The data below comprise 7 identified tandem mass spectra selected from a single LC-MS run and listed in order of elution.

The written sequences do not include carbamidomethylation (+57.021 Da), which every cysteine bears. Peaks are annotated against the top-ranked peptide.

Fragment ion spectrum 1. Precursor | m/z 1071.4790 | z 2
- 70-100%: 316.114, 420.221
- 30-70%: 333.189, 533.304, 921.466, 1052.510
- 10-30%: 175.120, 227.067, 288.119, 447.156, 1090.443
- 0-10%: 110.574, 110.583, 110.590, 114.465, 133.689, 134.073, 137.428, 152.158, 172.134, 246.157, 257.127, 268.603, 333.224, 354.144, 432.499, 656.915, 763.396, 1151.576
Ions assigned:
m/z 175.120: y1
m/z 227.067: b2-H2O
m/z 246.157: y2
m/z 257.127: QQ internal
m/z 288.119: a3
m/z 316.114: b3
m/z 333.189: y3
m/z 420.221: y4
m/z 447.156: b4
m/z 533.304: y5
m/z 763.396: y7
m/z 921.466: y9
m/z 1052.510: y10
m/z 1090.443: b10
m/z 1151.576: y11
First choice: [+42.0106]-SDAMSSQQNVMGTTEISSAR 99%
PTMs: acetylation on the N-terminus
Taxon: Homo sapiens
Order taken from the database: S1-A3, S5-N9, G12-T13, T14-E15

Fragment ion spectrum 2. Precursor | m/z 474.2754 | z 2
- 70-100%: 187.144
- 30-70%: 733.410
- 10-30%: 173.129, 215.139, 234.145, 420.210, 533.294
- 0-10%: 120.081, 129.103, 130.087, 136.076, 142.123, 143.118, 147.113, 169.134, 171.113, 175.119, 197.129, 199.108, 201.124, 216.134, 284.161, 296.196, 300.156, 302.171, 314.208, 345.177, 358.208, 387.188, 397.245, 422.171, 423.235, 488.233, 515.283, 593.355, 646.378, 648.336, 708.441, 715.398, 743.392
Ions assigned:
m/z 129.103: y1-H2O
m/z 130.087: y1-NH3
m/z 143.118: LG-CO internal
m/z 147.113: y1
m/z 171.113: LG internal
m/z 173.129: LS-CO internal
m/z 187.144: a2
m/z 197.129: b2-H2O
m/z 201.124: LS internal
m/z 215.139: b2
m/z 216.134: y2-H2O
m/z 234.145: y2
m/z 284.161: b3-H2O
m/z 296.196: LSI-H2O internal
m/z 300.156: LGE internal
m/z 302.171: b3
m/z 314.208: LSI internal
m/z 345.177: y3-H2O
m/z 387.188: LGES internal
m/z 397.245: b4-H2O
m/z 420.210: y4
m/z 515.283: y5-H2O
m/z 533.294: y5
m/z 646.378: y6
m/z 715.398: y7-H2O
m/z 733.410: y7
First choice: TLSILGESK 99%
PTMs: none
Taxon: Homo sapiens
Order taken from the database: T1-L2, G6-E7

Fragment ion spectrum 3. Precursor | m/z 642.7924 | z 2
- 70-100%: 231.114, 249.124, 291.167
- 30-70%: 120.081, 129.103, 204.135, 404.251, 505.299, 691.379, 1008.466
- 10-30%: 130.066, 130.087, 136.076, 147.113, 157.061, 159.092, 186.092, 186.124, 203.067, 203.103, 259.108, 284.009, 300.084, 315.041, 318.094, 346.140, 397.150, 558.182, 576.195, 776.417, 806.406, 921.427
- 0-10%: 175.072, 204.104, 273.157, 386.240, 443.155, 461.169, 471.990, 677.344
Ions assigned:
m/z 120.081: immonium F
m/z 129.103: y1-H2O
m/z 130.087: y1-NH3
m/z 147.113: y1
m/z 159.092: immonium W
m/z 175.072: SD-CO internal
m/z 186.124: y2-H2O
m/z 203.067: SD internal
m/z 204.135: y2
m/z 249.124: a2
m/z 259.108: b2-H2O
m/z 273.157: y3-H2O
m/z 291.167: y3
m/z 300.084: SDD-H2O internal
m/z 318.094: SDD internal
m/z 346.140: b3-H2O
m/z 386.240: y4-H2O
m/z 404.251: y4
m/z 461.169: b4-H2O
m/z 505.299: y5
m/z 576.195: b5-H2O
m/z 691.379: y6
m/z 806.406: y7
m/z 921.427: y8
m/z 1008.466: y9
First choice: EFSDDWTLSGK 99%
PTMs: none
Taxon: Homo sapiens
Order taken from the database: E1-F2

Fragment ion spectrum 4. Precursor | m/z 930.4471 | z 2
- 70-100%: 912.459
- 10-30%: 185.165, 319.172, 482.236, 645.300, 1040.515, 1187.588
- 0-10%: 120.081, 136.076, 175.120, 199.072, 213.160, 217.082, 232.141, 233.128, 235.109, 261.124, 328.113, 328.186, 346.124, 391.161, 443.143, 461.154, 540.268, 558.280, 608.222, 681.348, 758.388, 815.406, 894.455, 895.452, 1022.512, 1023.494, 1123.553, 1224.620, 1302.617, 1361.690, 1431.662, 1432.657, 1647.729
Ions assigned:
m/z 120.081: immonium F
m/z 136.076: immonium Y
m/z 175.120: y1
m/z 185.165: a2
m/z 199.072: DT-H2O internal
m/z 213.160: b2
m/z 217.082: DT internal
m/z 232.141: y2
m/z 319.172: y3
m/z 328.113: DTE-H2O internal
m/z 328.186: b3
m/z 346.124: DTE internal
m/z 391.161: DFQ internal
m/z 461.154: DTED internal
m/z 482.236: y4
m/z 540.268: b5-H2O
m/z 558.280: b5
m/z 645.300: y5
m/z 758.388: y6
m/z 815.406: y7
m/z 894.455: y8-H2O
m/z 912.459: y8
m/z 1022.512: y9-H2O
m/z 1023.494: y9-NH3
m/z 1040.515: y9
m/z 1187.588: y10
m/z 1302.617: y11
m/z 1431.662: y12
m/z 1432.657: y12 isotope
m/z 1647.729: y14
First choice: LVDTEDFQPGLYYSGR 99%
PTMs: none
Taxon: Homo sapiens
Order taken from the database: L1-V2

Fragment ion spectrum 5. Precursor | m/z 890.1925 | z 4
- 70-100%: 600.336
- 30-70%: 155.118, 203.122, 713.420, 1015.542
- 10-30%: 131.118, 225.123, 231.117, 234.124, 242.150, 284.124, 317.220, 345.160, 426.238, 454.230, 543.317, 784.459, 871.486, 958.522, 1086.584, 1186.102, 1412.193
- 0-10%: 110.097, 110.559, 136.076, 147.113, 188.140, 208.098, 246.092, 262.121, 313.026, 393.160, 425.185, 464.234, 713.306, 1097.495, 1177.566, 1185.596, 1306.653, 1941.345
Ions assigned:
m/z 136.076: immonium Y
m/z 147.113: y1
m/z 234.124: NF-CO internal
m/z 242.150: GAL internal
m/z 262.121: NF internal
m/z 284.124: GPE internal
m/z 317.220: y3
m/z 425.185: NFY internal
m/z 426.238: b12+++
m/z 543.317: y5
m/z 600.336: y6
m/z 713.420: y7
m/z 784.459: y8
m/z 871.486: y9
m/z 958.522: y10
m/z 1015.542: y11
m/z 1086.584: y12
First choice: AGALSLKKVM[+15.9949]NFYSTTPCETGAQAGSSAIGPEGLK 90%
PTMs: oxidation on M10
Taxon: Homo sapiens
Order taken from the database: A1-F12, Y13-Q23, P31-E32, G33-L34

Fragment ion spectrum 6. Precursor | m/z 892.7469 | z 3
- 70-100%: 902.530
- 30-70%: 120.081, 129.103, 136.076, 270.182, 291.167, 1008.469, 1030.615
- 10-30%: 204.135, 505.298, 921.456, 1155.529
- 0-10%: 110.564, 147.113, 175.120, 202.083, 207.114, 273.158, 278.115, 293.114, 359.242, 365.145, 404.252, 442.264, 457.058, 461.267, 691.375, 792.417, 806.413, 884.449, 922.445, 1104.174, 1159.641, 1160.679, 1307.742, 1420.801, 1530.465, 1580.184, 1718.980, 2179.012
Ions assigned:
m/z 120.081: immonium F
m/z 129.103: a2
m/z 136.076: immonium Y
m/z 147.113: y1
m/z 204.135: y2
m/z 270.182: b3
m/z 273.158: y3-H2O
m/z 291.167: y3
m/z 293.114: YE internal
m/z 404.252: y4
m/z 505.298: y5
m/z 691.375: y6
m/z 806.413: y7
m/z 1008.469: y9
m/z 1155.529: y10
First choice: GVLLSEDDTIYEGEFSDDWTLSGK 90%
PTMs: none
Taxon: Homo sapiens
Order taken from the database: G1-L3, L4-E14, S16-D17

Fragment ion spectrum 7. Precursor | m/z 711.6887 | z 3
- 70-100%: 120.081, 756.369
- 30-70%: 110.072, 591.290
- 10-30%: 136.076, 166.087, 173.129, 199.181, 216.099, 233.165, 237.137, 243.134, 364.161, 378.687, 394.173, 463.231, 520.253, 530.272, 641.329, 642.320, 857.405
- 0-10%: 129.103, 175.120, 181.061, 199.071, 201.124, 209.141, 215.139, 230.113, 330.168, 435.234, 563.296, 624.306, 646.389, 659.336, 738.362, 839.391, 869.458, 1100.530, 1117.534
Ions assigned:
m/z 110.072: immonium H
m/z 120.081: immonium F
m/z 166.087: y1
m/z 173.129: SL-CO internal
m/z 199.071: b2-NH3
m/z 201.124: SL internal
m/z 209.141: HV-CO internal
m/z 215.139: TL internal
m/z 216.099: b2
m/z 230.113: QT internal
m/z 237.137: HV internal
m/z 243.134: LE internal
m/z 330.168: LES internal
m/z 364.161: PQ[+0.9840]H internal
m/z 378.687: y7++
m/z 435.234: y8++
m/z 463.231: PQ[+0.9840]HV internal
m/z 520.253: PQ[+0.9840]HVG internal
m/z 530.272: y5
m/z 591.290: PQ[+0.9840]HVGA internal
m/z 641.329: b6-H2O
m/z 642.320: b6-NH3
m/z 659.336: b6
m/z 756.369: y7
m/z 857.405: b8-H2O
m/z 869.458: y8
m/z 1100.530: b10-NH3
m/z 1117.534: b10
First choice: SQTQTLESLEFIPQ[+0.9840]HVGAF 90%
PTMs: deamidation on Q14
Taxon: Homo sapiens
Order taken from the database: S1-Q2, T3-L6, E7-E10, P13-Q14, H15-A18

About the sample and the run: Sample: Homo sapiens. Peptide fragmentation: HCD.